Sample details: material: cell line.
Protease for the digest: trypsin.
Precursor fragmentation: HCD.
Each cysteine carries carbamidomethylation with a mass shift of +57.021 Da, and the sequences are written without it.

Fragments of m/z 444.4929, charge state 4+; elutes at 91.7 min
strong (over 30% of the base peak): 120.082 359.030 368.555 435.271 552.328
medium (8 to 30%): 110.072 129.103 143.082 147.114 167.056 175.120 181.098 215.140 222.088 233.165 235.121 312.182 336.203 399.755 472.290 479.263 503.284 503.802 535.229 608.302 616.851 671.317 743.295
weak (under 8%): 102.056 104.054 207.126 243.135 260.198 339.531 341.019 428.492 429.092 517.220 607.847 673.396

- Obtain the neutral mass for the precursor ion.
  Using (m/z − 1.00728) × 4, the mass is 1773.942 Da.

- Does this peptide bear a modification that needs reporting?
  Yep: oxidation on M1.

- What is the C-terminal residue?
  Arginine, written R.

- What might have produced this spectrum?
  M[Oxidation]PGGALEPHAGLRPLSR (firm)

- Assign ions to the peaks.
  - y(1) +R, 175.120
- y(4) +PLS, 472.290
- y(7)^2 +GLR, 399.755
- y(8)^2 +A, 435.271
- y(9)^2 +H, 503.802
- y(9)^3, 336.203
- y(10)^2 +P, 552.328
- y(10)^3, 368.555
- y(11)^2 +E, 616.851
- y(12)^2 +L, 673.396
- y(11)-H2O^2, 607.847
- b(2)-CH4SO, 181.098
- b(6)-CH4SO, 479.263
- precursor-CH4SO^4, 428.492
- int. PH-CO, 207.126
- int. LE-CO, 215.140
- int. PH, 235.121
- int. LE, 243.135
- imm E, 102.056
- imm M, 104.054
- imm H, 110.072

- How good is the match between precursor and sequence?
  The computed m/z is 444.4900; the error is therefore +6.6 ppm.